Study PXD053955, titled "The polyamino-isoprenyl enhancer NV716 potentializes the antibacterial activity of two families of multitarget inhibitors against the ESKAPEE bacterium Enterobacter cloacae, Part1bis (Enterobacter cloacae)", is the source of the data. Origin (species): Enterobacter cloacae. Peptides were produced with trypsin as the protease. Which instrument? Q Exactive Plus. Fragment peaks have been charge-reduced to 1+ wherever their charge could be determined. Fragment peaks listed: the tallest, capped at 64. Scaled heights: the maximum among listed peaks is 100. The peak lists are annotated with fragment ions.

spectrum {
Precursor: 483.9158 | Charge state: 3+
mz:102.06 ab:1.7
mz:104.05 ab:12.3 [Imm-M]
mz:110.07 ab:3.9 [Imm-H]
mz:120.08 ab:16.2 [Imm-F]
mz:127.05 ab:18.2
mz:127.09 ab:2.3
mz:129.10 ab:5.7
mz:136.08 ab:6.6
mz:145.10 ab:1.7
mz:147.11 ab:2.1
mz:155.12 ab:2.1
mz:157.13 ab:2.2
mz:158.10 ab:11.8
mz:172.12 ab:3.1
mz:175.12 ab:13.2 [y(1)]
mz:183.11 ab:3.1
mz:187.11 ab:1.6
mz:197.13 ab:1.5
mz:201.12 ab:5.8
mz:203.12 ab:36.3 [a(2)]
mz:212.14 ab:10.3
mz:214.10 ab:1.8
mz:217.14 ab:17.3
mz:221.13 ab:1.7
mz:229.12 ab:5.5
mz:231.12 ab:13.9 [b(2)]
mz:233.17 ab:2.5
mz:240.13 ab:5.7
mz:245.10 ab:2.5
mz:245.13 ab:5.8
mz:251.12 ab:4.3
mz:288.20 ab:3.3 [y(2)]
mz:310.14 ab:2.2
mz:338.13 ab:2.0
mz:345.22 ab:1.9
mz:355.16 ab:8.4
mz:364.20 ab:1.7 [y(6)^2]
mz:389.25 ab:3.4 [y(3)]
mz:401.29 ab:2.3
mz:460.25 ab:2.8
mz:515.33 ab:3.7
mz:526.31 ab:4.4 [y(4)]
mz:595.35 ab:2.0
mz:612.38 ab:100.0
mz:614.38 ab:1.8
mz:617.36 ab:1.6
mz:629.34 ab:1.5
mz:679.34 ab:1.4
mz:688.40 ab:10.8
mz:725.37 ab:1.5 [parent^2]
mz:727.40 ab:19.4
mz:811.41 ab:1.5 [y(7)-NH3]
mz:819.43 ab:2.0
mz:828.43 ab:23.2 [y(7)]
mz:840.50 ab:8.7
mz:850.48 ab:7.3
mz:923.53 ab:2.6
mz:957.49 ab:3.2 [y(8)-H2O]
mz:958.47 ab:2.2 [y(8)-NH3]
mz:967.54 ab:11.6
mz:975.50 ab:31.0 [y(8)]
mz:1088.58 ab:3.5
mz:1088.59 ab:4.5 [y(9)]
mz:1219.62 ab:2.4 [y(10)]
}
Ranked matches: {"MVMLFTNSHTIR": 0.99}
Calculated mass: 1448.7268 Da
Error: -0.9 ppm
Share of listed intensity explained: 35%
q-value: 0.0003
Protein's organism: Enterobacter cloacae
Measured neutral mass: 1448.726 Da
Stretches of unproven order: M1-V2, N7-S8